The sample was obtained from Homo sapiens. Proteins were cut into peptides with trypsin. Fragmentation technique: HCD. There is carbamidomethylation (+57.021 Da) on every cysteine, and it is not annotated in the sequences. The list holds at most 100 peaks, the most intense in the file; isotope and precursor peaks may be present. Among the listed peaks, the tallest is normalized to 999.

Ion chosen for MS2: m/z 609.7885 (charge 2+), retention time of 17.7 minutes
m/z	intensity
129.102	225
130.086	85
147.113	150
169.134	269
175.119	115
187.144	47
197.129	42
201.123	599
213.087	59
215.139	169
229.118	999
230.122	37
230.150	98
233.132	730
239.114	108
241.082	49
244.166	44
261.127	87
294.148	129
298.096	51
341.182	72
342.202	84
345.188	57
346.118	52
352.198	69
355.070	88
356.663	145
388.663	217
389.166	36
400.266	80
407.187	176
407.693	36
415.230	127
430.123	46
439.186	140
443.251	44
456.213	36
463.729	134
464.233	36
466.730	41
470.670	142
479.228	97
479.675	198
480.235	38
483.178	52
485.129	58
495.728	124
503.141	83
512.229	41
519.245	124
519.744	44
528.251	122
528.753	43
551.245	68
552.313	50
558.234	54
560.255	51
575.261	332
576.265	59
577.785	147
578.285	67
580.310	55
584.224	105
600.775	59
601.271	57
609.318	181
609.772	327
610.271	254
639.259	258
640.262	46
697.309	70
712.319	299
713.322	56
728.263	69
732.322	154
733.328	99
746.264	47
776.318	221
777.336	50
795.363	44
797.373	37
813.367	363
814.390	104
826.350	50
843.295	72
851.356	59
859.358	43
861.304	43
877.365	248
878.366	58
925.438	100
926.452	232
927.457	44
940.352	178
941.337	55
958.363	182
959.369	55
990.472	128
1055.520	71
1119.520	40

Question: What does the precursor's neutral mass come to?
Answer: Result 1217.562 Da; calc: (m/z − 1.00728) × 2.

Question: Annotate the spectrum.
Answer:
mz,ion
147.113,y1 +K
294.148,y2 +M[Oxidation]
479.228,y4 +GQ
639.259,y5 +C
776.318,y6 +H
388.663,y6++
877.365,y7 +T
439.186,y7++
495.728,y8++ +I
560.255,y9++ +E
229.118,b2 +VE
342.202,b3 +I
443.251,b4 +T
580.310,b5 +H
129.102,y1-H2O
130.086,y1-NH3
230.150,y2-CH4SO
415.230,y4-CH4SO
575.261,y5-CH4SO
712.319,y6-CH4SO
356.663,y6-CH4SO++
813.367,y7-CH4SO
859.358,y7-H2O
407.187,y7-CH4SO++
926.452,y8-CH4SO
463.729,y8-CH4SO++
528.251,y9-CH4SO++
551.245,y9-H2O++
201.123,a2
552.313,a5
577.785,prec-CH4SO++
600.775,prec-H2O++
346.118,int(CGQ)
352.198,int(ITH)
483.178,int(HCGQ)
512.229,int(ITHC)
230.122,b2 isotope
389.166,y6++ isotope
464.233,y8-CH4SO++ isotope
480.235,y4 isotope
528.753,y9-CH4SO++ isotope
576.265,y5-CH4SO isotope
578.285,prec-CH4SO++ isotope
601.271,prec-H2O++ isotope
640.262,y5 isotope
713.322,y6-CH4SO isotope
878.366,y7 isotope
927.457,y8-CH4SO isotope

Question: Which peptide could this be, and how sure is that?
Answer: VEITHCGQM[Oxidation]K [90%]

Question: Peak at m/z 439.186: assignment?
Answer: m/z 439.186 is labelled y7++, which refers to the last 7 residues (THCGQMK), charge 2+.

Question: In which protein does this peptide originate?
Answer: Protein argonaute-2 (AGO2, Q9UKV8), residues 267 to 276.